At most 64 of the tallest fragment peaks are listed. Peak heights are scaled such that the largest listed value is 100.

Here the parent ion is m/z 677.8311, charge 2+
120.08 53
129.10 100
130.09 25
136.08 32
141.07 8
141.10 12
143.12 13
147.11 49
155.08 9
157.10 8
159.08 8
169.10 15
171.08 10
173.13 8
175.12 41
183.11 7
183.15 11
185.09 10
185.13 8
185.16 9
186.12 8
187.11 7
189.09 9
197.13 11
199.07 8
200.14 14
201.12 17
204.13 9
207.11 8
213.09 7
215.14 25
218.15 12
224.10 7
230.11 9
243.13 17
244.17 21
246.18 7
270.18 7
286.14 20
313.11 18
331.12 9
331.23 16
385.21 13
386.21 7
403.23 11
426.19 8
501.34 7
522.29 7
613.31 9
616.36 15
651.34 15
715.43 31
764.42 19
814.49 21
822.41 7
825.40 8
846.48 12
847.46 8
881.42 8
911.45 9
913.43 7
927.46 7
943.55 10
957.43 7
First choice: ESNLM[Oxidation]LEEFVK
Est. probability: 0.99
PTMs: oxidation on M5
Chemical formula: C59H95N13O21S
Monoisotopic mass: 1353.6486 Da
Intensity explained: 37%
Cleavages seen: 8 of 10
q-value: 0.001
Neutral mass: 1353.648 Da
Order taken from the database: S2-N3, E8-F9
Labelled peaks:
120.08 53 immonium F
129.10 100 y(1)-18
130.09 25 y(1)-17
136.08 32 unassigned
141.07 8 unassigned
141.10 12 unassigned
143.12 13 unassigned
147.11 49 y(1)
155.08 9 unassigned
157.10 8 unassigned
159.08 8 unassigned
169.10 15 unassigned
171.08 10 unassigned
173.13 8 unassigned
175.12 41 unassigned
183.11 7 unassigned
183.15 11 unassigned
185.09 10 unassigned
185.13 8 unassigned
185.16 9 unassigned
186.12 8 unassigned
187.11 7 unassigned
189.09 9 a(2)
197.13 11 unassigned
199.07 8 b(2)-18
200.14 14 unassigned
201.12 17 unassigned
204.13 9 unassigned
207.11 8 unassigned
213.09 7 unassigned
215.14 25 unassigned
218.15 12 unassigned
224.10 7 unassigned
230.11 9 unassigned
243.13 17 unassigned
244.17 21 unassigned
246.18 7 y(2)
270.18 7 unassigned
286.14 20 unassigned
313.11 18 b(3)-18
331.12 9 b(3)
331.23 16 unassigned
385.21 13 unassigned
386.21 7 unassigned
403.23 11 unassigned
426.19 8 b(4)-18
501.34 7 unassigned
522.29 7 y(4)
613.31 9 y(10)^2
616.36 15 unassigned
651.34 15 y(5)
715.43 31 unassigned
764.42 19 y(6)
814.49 21 unassigned
822.41 7 unassigned
825.40 8 unassigned
846.48 12 unassigned
847.46 8 y(7)-64
881.42 8 unassigned
911.45 9 y(7)
913.43 7 unassigned
927.46 7 unassigned
943.55 10 unassigned
957.43 7 unassigned
Another precursor seems to contribute: TKDLGGTSTTQEVVDAVIAK [z=3] - y(2) = 218.15, y(3) = 331.23, y(6) = 616.36, y(7) = 715.43, y(9) = 943.55

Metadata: The sample derives from Arabidopsis thaliana. Protein cleavage by trypsin. Peptides were fragmented with HCD and the spectra were recorded on Orbitrap Exploris 480.